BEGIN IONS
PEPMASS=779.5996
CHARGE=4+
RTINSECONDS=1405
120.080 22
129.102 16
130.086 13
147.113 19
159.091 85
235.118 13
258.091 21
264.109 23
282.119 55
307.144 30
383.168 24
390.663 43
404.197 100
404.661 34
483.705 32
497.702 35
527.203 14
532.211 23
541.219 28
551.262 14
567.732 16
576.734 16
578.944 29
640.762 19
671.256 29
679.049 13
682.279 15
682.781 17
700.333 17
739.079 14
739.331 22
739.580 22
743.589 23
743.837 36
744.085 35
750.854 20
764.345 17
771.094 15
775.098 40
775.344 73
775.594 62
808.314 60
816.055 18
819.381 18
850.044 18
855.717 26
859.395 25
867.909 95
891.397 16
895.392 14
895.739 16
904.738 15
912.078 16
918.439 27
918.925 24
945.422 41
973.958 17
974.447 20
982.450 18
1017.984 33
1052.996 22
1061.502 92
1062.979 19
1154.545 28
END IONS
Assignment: SGHTC(cam)QHWSAQTPHTHNRTPENFPC(cam)K (99%)
Modified residues: carbamidomethylation on C5 and carbamidomethylation on C25; Elemental formula: C131H191N45O41S2; Monoisotopic mass: 3114.3686 Da; Precursor mass error: +0.2 ppm; Matched intensity: 84%; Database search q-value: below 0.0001; Species: Homo sapiens; Neutral mass: 3114.369 Da; Order not fixed by the main ion series: S1-G2, C5-Q6, H16-T19, P20-N22
Matched peaks:
120.080  imm. F
129.102  y(1)-H2O
130.086  y(1)-NH3
147.113  y(1)
159.091  imm. W
235.118  internal-PH
258.091  internal-PC(cam)
264.109  b(3)-H2O
282.119  b(3)
307.144  y(2)
383.168  b(4)
404.197  y(3)
404.661  b(7)++
497.702  b(8)++
527.203  internal-HTC(cam)Q
532.211  b(9)-H2O++
541.219  b(9)++
551.262  y(4)
567.732  b(10)-H2O++
576.734  b(10)++
578.944  y(14)+++
640.762  b(11)++
671.256  b(6)
682.279  b(12)-H2O++
682.781  b(12)-NH3++
700.333  y(11)++
743.589  y(24)++++
743.837  y(24)++++ 13C
744.085  y(24)++++ 13C2
750.854  y(12)++
775.098  prec-H2O++++
775.344  prec-NH3++++
775.594  prec-NH3++++ 13C
808.314  b(7)
819.381  y(13)++
855.717  b(22)+++
859.395  y(14)-NH3++
867.909  y(14)++
891.397  y(7)
904.738  b(23)+++
918.439  y(15)++
945.422  y(23)+++
973.958  y(16)-NH3++
974.447  y(8)-H2O
982.450  y(16)++
1017.984  y(17)++
1052.996  y(18)-NH3++
1061.502  y(18)++
1154.545  y(19)++

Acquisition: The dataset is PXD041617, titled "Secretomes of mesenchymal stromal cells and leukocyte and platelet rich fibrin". Derived from Homo sapiens. The sample: material: L-PRF conditioned medium; extract: conditioned medium, 3 kDa ultrafiltration. The protein sample was treated with trypsin for digestion. The measurements used LTQ Orbitrap Elite as the mass spectrometer and HCD for fragmentation.